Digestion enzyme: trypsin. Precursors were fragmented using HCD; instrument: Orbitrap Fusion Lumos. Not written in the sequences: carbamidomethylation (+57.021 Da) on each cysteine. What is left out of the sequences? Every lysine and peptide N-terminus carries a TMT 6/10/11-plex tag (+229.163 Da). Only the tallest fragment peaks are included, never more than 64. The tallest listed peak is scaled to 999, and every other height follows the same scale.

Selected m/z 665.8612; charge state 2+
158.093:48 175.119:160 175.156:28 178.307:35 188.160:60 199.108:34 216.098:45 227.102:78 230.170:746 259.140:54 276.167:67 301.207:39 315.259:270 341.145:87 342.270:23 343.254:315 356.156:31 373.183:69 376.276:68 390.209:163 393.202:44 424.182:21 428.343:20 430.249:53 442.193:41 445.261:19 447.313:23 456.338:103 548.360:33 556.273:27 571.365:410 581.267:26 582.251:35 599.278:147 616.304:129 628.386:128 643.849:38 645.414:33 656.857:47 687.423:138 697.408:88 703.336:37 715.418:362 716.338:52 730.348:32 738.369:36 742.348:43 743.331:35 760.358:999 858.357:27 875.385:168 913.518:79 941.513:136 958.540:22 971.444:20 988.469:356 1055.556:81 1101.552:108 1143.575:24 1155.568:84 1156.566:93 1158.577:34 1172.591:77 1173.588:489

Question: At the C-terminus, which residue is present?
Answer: R, that is, arginine.

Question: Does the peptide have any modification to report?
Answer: No reportable modification.

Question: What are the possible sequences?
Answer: {"ILDGSPENTR": "99%"}

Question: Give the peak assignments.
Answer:
y1-NH3	158.093
y1	175.119
int PE-CO	199.108
int NT	216.098
int PE	227.102
tag ion	230.170
y2-NH3	259.140
y2	276.167
a1	315.259
int PEN	341.145
b1	343.254
y3-NH3	373.183
y3	390.209
a2	428.343
int PENT	442.193
b2	456.338
b3	571.365
y5-NH3	599.278
y5	616.304
b4	628.386
precursor-H2O^2	656.857
a5	687.423
b5-H2O	697.408
y6	703.336
b5	715.418
y7-H2O	742.348
y7-NH3	743.331
y7	760.358
y8-NH3	858.357
y8	875.385
a7	913.518
b7	941.513
y9-NH3	971.444
y9	988.469
b8	1055.556

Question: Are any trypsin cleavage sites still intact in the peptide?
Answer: It has none.

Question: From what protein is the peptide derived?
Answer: Peroxisomal acyl-coenzyme A oxidase 1 (Acox1, Q9R0H0), residues 22 to 31 (other genes whose proteins hold it: 1).

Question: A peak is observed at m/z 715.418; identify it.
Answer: m/z: 715.418 | Ion: b5 | Description: the first 5 residues (ILDGS), charge 1+

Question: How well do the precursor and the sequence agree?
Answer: Calculated m/z 665.8618 implies an error of -1.0 ppm.